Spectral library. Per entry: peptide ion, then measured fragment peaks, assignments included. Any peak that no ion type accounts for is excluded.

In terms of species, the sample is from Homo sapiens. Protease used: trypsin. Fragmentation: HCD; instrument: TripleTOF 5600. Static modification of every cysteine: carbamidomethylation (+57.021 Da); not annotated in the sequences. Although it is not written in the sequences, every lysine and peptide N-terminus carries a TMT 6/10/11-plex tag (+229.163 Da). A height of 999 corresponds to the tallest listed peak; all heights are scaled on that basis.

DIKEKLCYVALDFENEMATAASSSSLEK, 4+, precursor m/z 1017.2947
120.081 / 288 (F immonium)
136.076 / 79 (Y immonium)
155.081 / 75 (int AT-H2O)
173.092 / 85 (int AT)
216.097 / 40 (int EN-CO)
226.082 / 121 (int EN-H2O)
229.119 / 39 (int LD)
230.170 / 999 (whole tag)
244.093 / 151 (int EN)
277.119 / 47 (int FE)
345.198 / 113 (b1)
376.277 / 553 (y1)
434.619 / 44 (b5^3+)
472.795 / 40 (b4^2+)
487.311 / 53 (y2-H2O)
505.321 / 352 (y2)
525.660 / 71 (b7^3+)
580.014 / 166 (b8^3+)
613.037 / 194 (b9^3+)
618.404 / 146 (y3)
636.715 / 215 (b10^3+)
651.426 / 43 (b5^2+)
674.411 / 104 (b11^3+)
705.438 / 88 (y4)
712.756 / 659 (b12^3+)
761.774 / 46 (b13^3+)
787.991 / 135 (b7^2+)
792.469 / 172 (y5)
804.786 / 131 (b14^3+)
842.800 / 114 (b15^3+)
869.517 / 183 (b8^2+)
879.504 / 161 (y6)
919.052 / 250 (b9^2+)
944.591 / 62 (b4)
954.571 / 294 (b10^2+)
966.536 / 158 (y7)
1011.108 / 79 (b11^2+)
1037.577 / 173 (y8)
1068.626 / 547 (b12^2+)
1108.601 / 45 (y9)
1142.159 / 81 (b13^2+)
1206.683 / 50 (b14^2+)
1207.191 / 94 (b14^2+ iso1)
1209.648 / 56 (y10)
1263.700 / 85 (b15^2+)
1328.220 / 52 (b16^2+)
Confidence: 0.99

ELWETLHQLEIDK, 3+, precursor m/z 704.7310
110.071 / 999 (H immonium)
159.092 / 97 (W immonium)
197.128 / 67 (int TL-H2O)
214.155 / 36 (int QL-CO)
215.140 / 30 (int TL)
223.156 / 34 (int LH-CO)
230.171 / 908 (whole tag)
242.150 / 31 (int QL)
251.151 / 36 (int LH)
266.125 / 124 (int HQ)
331.219 / 91 (a1)
359.214 / 281 (b1)
371.194 / 23 (int QLE)
376.277 / 668 (y1)
379.210 / 40 (int LHQ)
444.304 / 91 (a2)
472.299 / 393 (b2)
491.305 / 270 (y2)
569.810 / 61 (b7^2+)
604.388 / 233 (y3)
630.379 / 91 (a3)
633.838 / 55 (b8^2+)
658.376 / 370 (b3)
715.417 / 62 (y4-H2O)
733.431 / 224 (y4)
759.426 / 112 (a4)
787.421 / 669 (b4)
846.514 / 201 (y5)
860.471 / 140 (a5)
870.457 / 366 (b5-H2O)
888.468 / 679 (b5)
973.555 / 102 (a6)
983.542 / 147 (b6-H2O)
1001.552 / 315 (b6)
Confidence: 0.99